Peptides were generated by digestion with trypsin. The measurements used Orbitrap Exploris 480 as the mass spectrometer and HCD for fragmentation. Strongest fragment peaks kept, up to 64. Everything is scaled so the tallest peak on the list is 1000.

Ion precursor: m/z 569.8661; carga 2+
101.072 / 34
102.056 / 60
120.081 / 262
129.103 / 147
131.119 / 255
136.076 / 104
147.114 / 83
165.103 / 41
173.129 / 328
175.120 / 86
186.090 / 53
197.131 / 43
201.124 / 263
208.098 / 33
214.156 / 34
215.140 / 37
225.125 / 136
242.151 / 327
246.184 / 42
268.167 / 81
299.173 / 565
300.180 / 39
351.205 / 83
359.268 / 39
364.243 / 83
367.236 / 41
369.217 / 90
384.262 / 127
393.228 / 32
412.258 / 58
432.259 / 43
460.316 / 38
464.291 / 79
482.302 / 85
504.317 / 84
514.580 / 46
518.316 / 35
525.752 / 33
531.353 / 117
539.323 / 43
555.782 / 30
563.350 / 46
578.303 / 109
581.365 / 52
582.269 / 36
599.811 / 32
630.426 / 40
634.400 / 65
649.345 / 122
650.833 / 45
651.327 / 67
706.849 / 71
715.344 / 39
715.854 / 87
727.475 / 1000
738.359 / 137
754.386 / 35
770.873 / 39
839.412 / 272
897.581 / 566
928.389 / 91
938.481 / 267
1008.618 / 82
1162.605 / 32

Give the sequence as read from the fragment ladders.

Converting the precursor at m/z 569.8661 (2+) to neutral mass gives 1137.718 Da.

The y series is read from the C-terminus and starts from water plus a proton (19.018):
y1 147.114: +128.096 = K
y2 246.184: +99.070 = V
y3 359.268: +113.084 = L/I
y4 460.316: +101.048 = T
y5 531.353: +71.037 = A
y6 630.426: +99.073 = V
y7 727.475: +97.049 = P
y9 897.581: +170.106 = a gap that could be A + V, or G + L/I
Spacing between the final y ion and MH+: 241.14 = a gap that could be L/I + Q

b ions, from the N-terminus, starting at a proton (1.007):
b2 242.151: +241.144 = a gap that could be L/I + Q
b3 299.173: +57.022 = G
b4 412.258: +113.085 = L/I

Result: [gap 241.144]GLPVATLVK, incomplete where a mass is shown. I and L are not distinguished.

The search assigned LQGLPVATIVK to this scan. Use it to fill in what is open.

241.144 Da is LQ, whose residues add up to 241.143.
Calculated mass 1137.712 Da; observed 1137.718 Da.

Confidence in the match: 99%
Assigned peaks: y1 (147.114), y2 (246.184), y3 (359.268), y4 (460.316), y5 (531.353), y6 (630.426), y7 (727.475), y7^2 (364.243), y9 (897.581), b2 (242.151), b3 (299.173), b4 (412.258), y1-H2O (129.103), y10-NH3 (1008.618), y10-H2O^2 (504.317), b2-NH3 (225.125), a2 (214.156), a4 (384.262), int. QG (186.090), int. PV (197.131), int. TI (215.140), int. GLP (268.167), int. GLPV (367.236), int. PVAT (369.217), int. PVATI (482.302), int. PVATIV (581.365), imm Q (101.072)